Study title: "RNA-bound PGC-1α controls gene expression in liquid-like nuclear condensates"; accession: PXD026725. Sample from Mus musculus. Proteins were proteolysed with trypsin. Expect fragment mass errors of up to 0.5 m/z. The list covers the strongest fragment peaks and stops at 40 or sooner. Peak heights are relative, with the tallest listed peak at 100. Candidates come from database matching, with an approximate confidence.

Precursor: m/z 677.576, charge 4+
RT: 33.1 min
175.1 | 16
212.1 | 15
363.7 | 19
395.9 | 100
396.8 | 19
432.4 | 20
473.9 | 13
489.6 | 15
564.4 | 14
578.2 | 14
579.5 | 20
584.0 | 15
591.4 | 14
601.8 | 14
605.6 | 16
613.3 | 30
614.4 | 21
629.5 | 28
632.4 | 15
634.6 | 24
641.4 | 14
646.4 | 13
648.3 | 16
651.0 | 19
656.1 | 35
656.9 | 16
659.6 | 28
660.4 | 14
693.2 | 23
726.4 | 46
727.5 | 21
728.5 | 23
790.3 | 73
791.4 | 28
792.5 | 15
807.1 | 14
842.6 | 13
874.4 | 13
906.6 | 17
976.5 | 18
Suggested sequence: TSGPPKGPSKASSVTTFTGEPNM[+15.9949]C[+57.0215]PR [90%]
PTMs: oxidation on M23 and carbamidomethylation on C24
Calculated mass: 2706.2742 Da
Matched intensity: 36%
Bonds covered: 7 of 25
From protein: Cysteine-rich protein 2 (Crip2, Q9DCT8)
Organism: Mus musculus
Precursor neutral mass: 2706.275 Da
Order taken from the database: T1-V14, T15-T18, G19-E20, C24-P25
Peak assignments: y1 (175.1), y6(2+) (395.9), y3 (432.4), b18(3+) (578.2), y4 (579.5), b14-H2O(2+) (632.4), b14(2+) (641.4), y5 (693.2), y6 (790.3), y14(2+) or b17-H2O(2+) (807.1), y8 (976.5)